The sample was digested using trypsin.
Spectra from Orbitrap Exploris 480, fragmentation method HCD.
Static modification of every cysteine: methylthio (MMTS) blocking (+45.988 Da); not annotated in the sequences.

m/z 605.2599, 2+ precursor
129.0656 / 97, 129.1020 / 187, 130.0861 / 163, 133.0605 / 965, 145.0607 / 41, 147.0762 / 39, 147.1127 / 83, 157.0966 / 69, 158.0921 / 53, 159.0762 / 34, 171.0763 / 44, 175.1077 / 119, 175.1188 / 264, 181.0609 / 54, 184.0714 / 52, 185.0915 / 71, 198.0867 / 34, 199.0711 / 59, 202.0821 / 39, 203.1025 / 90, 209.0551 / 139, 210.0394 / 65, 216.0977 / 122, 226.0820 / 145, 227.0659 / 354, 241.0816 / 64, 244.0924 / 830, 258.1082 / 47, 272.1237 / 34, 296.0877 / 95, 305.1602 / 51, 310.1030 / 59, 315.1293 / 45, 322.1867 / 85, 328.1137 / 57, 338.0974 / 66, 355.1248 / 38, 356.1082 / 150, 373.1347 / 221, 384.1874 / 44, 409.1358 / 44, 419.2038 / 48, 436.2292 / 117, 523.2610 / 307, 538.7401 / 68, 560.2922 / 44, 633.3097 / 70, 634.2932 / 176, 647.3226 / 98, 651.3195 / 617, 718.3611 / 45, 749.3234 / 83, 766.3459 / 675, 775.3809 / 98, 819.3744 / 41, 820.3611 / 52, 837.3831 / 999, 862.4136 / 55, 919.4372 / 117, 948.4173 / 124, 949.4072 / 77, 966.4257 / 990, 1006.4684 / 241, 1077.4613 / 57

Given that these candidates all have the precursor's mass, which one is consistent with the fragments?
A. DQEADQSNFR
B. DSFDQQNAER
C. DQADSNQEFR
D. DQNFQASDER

A

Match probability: 0.99
Fragment annotation:
  158.0921 y1-NH3
  175.1188 y1
  184.0714 internal SN-H2O
  202.0821 internal SN
  216.0977 a2
  226.0820 b2-H2O
  227.0659 b2-NH3
  244.0924 b2
  258.1082 internal QE
  305.1602 y2-NH3
  315.1293 internal ADQ
  322.1867 y2
  355.1248 b3-H2O
  356.1082 b3-NH3
  373.1347 b3
  436.2292 y3
  523.2610 y4
  538.7401 y9-H2O²⁺
  633.3097 y5-H2O
  634.2932 y5-NH3
  651.3195 y5
  749.3234 y6-NH3
  766.3459 y6
  819.3744 y7-H2O
  820.3611 y7-NH3
  837.3831 y7
  948.4173 y8-H2O
  949.4072 y8-NH3
  966.4257 y8
  1077.4613 y9-NH3